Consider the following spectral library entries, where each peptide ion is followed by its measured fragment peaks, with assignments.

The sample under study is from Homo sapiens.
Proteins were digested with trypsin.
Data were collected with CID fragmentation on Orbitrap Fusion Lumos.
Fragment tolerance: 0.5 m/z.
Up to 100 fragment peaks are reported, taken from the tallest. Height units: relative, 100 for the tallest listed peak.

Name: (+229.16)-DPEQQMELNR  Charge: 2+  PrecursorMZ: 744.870
{230.2, 3} / {272.2, 2}
{273.3, 7} / {344.2, 1}
{345.3, 45} b1 / {350.2, 1}
{368.2, 1} / {385.3, 2}
{402.3, 8} y3 / {414.3, 2} a2
{433.5, 1} / {442.4, 1}
{469.5, 2} / {479.6, 1}
{531.4, 3} y4 / {543.3, 2} a3
{571.3, 12} b3 / {572.8, 3} y9²⁺
{601.5, 2} / {647.4, 1}
{648.6, 1} / {662.4, 4} y5
{671.4, 1} / {699.5, 8} b4
{706.4, 2} / {708.2, 2}
{708.9, 1} / {712.6, 3}
{713.5, 1} / {714.4, 1}
{717.5, 1} / {718.3, 1}
{720.8, 1} / {722.1, 2}
{722.9, 2} / {723.9, 5}
{727.1, 3} / {728.1, 3}
{729.0, 2} / {729.9, 2}
{733.1, 2} / {736.2, 21} parent-H2O²⁺
{736.9, 1} / {790.5, 4} y6
{799.5, 1} / {827.5, 11} b5
{900.5, 2} / {901.5, 2} y7-NH3
{918.6, 12} y7 / {919.7, 1} y7+i
{930.5, 1} / {958.5, 7} b6
{1043.9, 1} / {1047.5, 2}
{1059.6, 1} / {1087.6, 20} b7
{1126.6, 1} / {1127.6, 4} y9-NH3
{1144.7, 100} y9 / {1145.7, 5} y9+i
{1200.7, 6} b8 / {1241.6, 1}
{1259.6, 5} / {1313.6, 2}
{1314.7, 8} b9 / {1315.6, 1} b9+i
{1316.6, 1} / {1330.6, 6}
{1331.7, 8} / {1332.7, 5}
{1333.7, 5} / {1334.7, 5}
P(correct): 99%